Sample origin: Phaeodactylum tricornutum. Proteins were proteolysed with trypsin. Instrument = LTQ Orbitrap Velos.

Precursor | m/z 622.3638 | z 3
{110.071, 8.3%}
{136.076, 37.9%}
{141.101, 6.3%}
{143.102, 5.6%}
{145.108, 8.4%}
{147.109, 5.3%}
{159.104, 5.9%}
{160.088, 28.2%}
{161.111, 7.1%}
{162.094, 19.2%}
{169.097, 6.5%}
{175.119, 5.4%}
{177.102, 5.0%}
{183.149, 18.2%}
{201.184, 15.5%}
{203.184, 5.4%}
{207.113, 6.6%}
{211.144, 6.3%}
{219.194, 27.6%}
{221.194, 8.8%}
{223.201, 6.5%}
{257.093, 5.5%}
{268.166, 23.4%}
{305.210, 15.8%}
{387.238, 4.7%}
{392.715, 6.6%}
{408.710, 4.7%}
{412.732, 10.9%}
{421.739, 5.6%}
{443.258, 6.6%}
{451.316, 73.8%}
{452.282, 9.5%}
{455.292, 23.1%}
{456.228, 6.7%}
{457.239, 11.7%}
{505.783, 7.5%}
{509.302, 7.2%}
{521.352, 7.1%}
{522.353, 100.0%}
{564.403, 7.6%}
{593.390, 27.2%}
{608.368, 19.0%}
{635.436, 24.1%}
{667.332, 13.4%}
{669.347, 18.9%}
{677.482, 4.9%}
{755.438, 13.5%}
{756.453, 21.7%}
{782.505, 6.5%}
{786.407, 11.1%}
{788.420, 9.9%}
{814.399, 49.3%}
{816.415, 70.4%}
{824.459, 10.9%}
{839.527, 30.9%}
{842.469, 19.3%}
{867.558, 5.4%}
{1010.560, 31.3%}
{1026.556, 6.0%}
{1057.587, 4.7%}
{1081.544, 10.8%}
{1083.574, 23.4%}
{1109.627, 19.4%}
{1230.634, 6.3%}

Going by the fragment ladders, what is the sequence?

Charge 3+ and m/z 622.3638 put the neutral mass of the precursor at 1864.070 Da.

Reading the y ions from the C-terminus, with water plus a proton (19.018) as the start:
y1 451.316: +432.298 = K(+304.21)
y2 522.353: +71.037 = A
y3 593.390: +71.037 = A
y4 756.453: +163.063 = Y
Intact peptide (MH+) less the final y ion: 1108.62 = residues not identified by this step

The b-ion series, read from the N-terminus, with a start of 1.007 (one proton):
b1 452.282: +451.275 = F with the terminal +304.21
b2 509.302: +57.020 = G
b3 608.368: +99.066 = V
b4 755.438: +147.070 = F
b5 842.469: +87.031 = S
b7 1010.560: +168.091 = possibly A + P
b8 1109.627: +99.067 = V

Sequence with mass gaps: (+304.21)-FGVFS[168.091]VYAAK(+304.21).

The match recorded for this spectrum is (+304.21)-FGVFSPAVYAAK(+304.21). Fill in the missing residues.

168.091 Da is PA, whose residues add up to 168.090.
Its calculated mass is 1864.071 Da, and the precursor gives 1864.070.

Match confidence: firm, 99%
Interpreted peaks:
y2 522.35
y1 451.32
immonium Y 136.08
b7 1010.56
y3 593.39
internal PAV 268.17
y4 756.45
b8 1109.63
b5 842.47
b3 608.37
tag ion 305.21
b4 755.44
b5-18 824.46
b1 452.28
b2 509.30